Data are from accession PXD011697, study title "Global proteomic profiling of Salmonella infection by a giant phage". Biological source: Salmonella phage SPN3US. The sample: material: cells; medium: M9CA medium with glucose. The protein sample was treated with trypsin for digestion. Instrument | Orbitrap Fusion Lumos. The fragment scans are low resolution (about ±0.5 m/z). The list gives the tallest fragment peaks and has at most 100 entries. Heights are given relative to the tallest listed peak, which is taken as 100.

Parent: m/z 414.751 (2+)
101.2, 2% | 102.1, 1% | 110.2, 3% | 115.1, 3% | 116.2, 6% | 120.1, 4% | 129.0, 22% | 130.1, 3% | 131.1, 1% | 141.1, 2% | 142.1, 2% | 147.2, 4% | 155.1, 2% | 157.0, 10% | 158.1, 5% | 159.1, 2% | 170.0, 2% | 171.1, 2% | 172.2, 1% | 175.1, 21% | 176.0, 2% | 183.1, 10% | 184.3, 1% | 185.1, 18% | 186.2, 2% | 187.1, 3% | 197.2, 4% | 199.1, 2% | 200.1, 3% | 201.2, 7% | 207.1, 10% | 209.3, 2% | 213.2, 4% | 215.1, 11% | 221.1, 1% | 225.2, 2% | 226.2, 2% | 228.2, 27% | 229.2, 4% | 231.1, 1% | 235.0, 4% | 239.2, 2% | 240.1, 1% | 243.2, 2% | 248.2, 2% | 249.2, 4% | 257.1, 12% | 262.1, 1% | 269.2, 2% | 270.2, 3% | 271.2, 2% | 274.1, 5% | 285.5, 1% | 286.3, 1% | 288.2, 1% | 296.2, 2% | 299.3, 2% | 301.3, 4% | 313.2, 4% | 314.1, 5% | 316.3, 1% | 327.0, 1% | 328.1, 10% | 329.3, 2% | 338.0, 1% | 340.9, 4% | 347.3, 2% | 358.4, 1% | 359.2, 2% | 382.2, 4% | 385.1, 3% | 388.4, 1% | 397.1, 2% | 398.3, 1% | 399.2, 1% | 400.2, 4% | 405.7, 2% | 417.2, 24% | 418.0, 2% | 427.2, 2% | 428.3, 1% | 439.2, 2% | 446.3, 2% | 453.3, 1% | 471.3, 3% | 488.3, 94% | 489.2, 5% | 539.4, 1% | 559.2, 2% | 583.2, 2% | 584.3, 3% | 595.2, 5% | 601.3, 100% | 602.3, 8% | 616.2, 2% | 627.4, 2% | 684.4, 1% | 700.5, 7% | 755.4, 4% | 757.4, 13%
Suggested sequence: AGVLAE(me)VR (confidence 90%)
Modifications: methylation on E6; Formula: C36H65N11O11; Monoisotopic mass: 827.4865 Da; Matched intensity: 61%; Backbone bonds with an ion: 7 of 7; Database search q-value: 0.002; Residues whose order the peaks leave open: none
Fragment ions:
ion	m/z
y5	601.3
y4	488.3
b3	228.2
y3	417.2
b2	129.0
y1	175.1
y7	757.4
y2-NH3	257.1
y1-H2O	157.0
y5 M+1	602.3
y6	700.5
y2	274.1
y4 M+1	489.2
a4	313.2
y3-NH3	400.2
a3	200.1
y5-NH3	584.3
y4-NH3	471.3
y3 M+1	418.0